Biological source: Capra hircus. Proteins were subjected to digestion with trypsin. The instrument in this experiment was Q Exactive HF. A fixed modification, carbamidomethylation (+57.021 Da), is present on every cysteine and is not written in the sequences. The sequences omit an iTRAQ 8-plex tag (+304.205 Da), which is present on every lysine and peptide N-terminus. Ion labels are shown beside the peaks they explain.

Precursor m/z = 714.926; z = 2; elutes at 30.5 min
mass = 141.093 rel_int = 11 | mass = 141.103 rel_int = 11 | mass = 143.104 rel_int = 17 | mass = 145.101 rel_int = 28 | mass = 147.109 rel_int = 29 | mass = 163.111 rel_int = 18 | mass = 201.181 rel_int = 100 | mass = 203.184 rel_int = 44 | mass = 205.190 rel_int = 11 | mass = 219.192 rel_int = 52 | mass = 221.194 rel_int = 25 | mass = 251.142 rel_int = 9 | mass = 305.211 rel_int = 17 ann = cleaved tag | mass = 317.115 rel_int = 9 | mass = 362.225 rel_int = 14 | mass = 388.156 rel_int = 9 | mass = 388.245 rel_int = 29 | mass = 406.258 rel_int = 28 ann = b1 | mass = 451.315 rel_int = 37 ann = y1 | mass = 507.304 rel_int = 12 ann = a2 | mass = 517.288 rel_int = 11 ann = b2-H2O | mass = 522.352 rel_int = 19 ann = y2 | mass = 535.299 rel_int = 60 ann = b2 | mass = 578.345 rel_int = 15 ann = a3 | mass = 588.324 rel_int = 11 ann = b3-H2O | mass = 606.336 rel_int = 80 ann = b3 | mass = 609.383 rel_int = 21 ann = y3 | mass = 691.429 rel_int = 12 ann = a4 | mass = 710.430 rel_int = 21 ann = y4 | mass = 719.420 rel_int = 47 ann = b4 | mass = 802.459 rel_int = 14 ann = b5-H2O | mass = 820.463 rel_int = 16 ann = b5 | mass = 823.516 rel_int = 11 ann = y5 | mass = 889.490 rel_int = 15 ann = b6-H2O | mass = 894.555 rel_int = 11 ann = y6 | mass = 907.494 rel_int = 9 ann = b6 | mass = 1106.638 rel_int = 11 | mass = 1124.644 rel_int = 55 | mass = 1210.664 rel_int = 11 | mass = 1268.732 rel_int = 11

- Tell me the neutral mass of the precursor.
  1427.837 Da, calculated as (m/z − 1.00728) × 2.

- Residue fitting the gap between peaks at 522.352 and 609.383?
  The spacing comes out at 87.031. That corresponds to serine (S), residue mass 87.032.

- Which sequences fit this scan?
  * TEALTSAK [99%]

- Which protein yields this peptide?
  Gelsolin (GSN, Q3SX14, Bos taurus), residues 670 to 677 (other genes whose proteins hold it: 5).

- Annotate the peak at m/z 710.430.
  The signal at m/z 710.430 corresponds to y4, namely the last 4 residues (TSAK), charge 1+.

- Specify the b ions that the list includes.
  b1, b2, b3, b4, b5 and b6.